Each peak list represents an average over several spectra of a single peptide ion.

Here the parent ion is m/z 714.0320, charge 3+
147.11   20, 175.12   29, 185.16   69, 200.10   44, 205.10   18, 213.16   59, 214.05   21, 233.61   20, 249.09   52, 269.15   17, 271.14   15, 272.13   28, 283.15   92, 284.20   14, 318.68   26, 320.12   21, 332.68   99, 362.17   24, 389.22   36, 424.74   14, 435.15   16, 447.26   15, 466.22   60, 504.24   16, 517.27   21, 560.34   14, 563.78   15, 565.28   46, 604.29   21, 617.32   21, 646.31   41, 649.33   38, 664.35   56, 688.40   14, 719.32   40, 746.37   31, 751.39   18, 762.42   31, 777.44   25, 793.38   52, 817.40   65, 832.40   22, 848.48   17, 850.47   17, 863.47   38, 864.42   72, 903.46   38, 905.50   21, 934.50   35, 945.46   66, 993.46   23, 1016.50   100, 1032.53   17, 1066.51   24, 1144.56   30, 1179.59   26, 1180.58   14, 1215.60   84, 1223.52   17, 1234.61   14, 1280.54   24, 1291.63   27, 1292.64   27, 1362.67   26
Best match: RN(+0.98)GHVVIAGDGQ(+0.98)ATLGNTVMK [almost certain]
Calculated mass: 2139.0743 Da | Explained intensity: 32% | From protein: ATP-dependent protease subunit HslV (hslV, P0A7B8) | Organism: Escherichia coli | Order not fixed by the main ion series: R1-N2, G3-H4, D10-Q12, G16-M20
What each peak is:
ion	m/z
b6 2+	332.68
b5 2+	283.15
b4	466.22
b6	664.35
b5	565.28
y6	649.33
y8	863.47
b7 2+	389.22
y9	934.50
y7	762.42
b2	272.13
b7	777.44
b9	905.50
b4 2+	233.61
y1	147.11
b8	848.48
b8 2+	424.74
int(VIA)	284.20

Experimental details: Sample: Escherichia coli. Fragmentation: HCD.